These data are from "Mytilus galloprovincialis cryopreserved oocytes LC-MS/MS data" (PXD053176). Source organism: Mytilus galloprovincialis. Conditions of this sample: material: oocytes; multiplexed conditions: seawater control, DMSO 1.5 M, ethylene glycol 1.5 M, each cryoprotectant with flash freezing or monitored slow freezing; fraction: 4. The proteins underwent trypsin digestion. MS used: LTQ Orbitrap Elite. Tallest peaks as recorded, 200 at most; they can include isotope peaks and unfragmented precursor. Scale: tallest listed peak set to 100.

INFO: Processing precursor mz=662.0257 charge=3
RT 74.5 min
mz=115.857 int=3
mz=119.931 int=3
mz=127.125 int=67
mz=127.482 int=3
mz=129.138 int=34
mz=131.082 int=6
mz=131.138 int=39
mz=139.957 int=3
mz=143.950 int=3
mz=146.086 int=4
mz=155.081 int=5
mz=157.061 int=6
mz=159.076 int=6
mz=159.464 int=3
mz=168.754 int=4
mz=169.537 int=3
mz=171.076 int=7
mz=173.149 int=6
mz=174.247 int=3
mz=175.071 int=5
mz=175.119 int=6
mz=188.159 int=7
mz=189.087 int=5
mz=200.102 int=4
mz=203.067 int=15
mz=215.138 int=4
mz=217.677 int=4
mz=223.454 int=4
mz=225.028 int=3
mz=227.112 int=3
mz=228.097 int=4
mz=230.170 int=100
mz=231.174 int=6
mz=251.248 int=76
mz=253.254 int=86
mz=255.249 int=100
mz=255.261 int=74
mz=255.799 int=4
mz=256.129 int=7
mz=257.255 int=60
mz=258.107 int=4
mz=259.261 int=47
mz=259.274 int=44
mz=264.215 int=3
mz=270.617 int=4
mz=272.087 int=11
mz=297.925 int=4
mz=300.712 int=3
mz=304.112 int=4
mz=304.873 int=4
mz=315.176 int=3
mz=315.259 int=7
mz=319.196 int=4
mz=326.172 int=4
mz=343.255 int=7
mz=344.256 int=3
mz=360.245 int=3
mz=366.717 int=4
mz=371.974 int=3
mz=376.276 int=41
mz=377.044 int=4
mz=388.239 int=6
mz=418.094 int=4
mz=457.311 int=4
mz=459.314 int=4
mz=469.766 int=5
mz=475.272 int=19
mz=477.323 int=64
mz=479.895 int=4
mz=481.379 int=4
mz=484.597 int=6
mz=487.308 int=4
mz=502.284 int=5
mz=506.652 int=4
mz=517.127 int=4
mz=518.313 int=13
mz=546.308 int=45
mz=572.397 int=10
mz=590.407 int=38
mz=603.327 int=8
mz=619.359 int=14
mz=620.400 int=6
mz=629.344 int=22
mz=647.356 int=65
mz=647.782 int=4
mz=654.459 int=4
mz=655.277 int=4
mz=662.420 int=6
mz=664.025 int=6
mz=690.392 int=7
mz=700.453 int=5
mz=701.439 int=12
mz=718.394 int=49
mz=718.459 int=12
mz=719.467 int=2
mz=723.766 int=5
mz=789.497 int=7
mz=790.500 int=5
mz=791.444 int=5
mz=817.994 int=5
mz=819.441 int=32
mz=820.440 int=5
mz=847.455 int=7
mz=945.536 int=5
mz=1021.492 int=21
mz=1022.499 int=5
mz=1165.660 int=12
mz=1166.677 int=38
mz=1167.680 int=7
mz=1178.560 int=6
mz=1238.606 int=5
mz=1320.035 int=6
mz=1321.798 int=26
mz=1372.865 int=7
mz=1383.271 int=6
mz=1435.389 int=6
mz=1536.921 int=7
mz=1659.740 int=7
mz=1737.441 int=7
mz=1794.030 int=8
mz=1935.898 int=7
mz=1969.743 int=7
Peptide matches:
1) (tmt)-GTSATATSDSSAQLTK(tmt) (prob. 0.99)
Modifications: a TMT 6/10/11-plex tag on the N-terminus and a TMT 6/10/11-plex tag on K16
Molecular formula: C76[13C]8H144N20[15N]2O32
Calculated monoisotopic mass: 1983.0526 Da
Precursor error: +1.3 ppm
Bonds covered: 12 of 15
Specificity: one end was not made by the enzyme
Stretches of unproven order: G1-T2, S8-D9
Identified fragments: y1 (376.276), y2 (477.323), y3 (590.407), y4 (718.459), y5 (789.497), b2 (388.239), b3 (475.272), b4 (546.308), b5 (647.356), b6 (718.394), b7 (819.441), b9 (1021.492), y2-H2O (459.314), y3-H2O (572.397), y4-H2O (700.453), y4-NH3 (701.439), b5-H2O (629.344), a2 (360.245), a4 (518.313), a5 (619.359), a7 (791.444), internal-TSD (304.112), whole tag (230.170), tag reporter (127.125), tag reporter (129.138), tag reporter (131.138), whole tag 13C (231.174), y4 13C (719.467), y5 13C (790.500), b7 13C (820.440), b9 13C (1022.499)